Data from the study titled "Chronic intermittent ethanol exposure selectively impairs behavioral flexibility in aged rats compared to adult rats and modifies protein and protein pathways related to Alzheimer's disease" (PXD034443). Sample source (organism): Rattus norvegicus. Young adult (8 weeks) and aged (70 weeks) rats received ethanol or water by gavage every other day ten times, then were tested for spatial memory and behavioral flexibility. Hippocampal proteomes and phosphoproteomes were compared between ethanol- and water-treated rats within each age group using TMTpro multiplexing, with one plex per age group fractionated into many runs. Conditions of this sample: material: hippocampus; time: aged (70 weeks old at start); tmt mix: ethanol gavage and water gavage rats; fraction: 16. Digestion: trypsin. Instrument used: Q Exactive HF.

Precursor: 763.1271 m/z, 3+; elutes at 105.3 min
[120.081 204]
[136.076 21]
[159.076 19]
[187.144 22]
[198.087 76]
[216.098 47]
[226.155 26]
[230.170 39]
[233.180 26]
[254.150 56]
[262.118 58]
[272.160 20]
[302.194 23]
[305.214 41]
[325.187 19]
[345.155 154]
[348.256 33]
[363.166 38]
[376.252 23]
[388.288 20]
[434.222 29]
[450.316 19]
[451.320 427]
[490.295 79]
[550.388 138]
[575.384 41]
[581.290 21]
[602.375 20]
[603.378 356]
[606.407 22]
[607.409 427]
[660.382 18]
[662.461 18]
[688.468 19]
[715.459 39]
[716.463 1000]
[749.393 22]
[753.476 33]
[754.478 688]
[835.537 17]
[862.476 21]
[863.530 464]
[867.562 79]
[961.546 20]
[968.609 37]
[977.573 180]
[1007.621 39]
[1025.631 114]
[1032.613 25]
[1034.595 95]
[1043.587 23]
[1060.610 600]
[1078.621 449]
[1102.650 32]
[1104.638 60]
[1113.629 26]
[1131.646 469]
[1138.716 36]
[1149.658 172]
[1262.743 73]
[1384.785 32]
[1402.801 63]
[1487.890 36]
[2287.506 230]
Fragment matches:
451.320: y1
550.388: y2
607.409: y3
754.478: y4
867.562: y5
968.609: y6
1025.631: y7
1138.716: y8
376.252: b1
490.295: b2
603.378: b3
716.463: b4
863.530: b5
977.573: b6
1078.621: b7
1149.658: b8
1262.743: b9
1007.621: y7-H2O
1060.610: b7-H2O
1131.646: b8-H2O
1402.801: b11-H2O
348.256: a1
575.384: a3
688.468: a4
835.537: a5
159.076: int GT
198.087: int NT-H2O
216.098: int NT
254.150: int LGT-H2O
262.118: int FN
272.160: int LGT
345.155: int FNT-H2O
363.166: int FNT
120.081: imm(F)
305.214: whole tag
Possible identities: {"[TMTpro]-ANIIFNTALGTIFGVK[TMTpro]": "99%"}
PTMs: a TMTpro tag on the N-terminus and a TMTpro tag on K16 | Precursor mass error: -0.1 ppm | Bonds covered: 15 of 15 | Observed mass: 2286.359 Da | Stretches of unproven order: none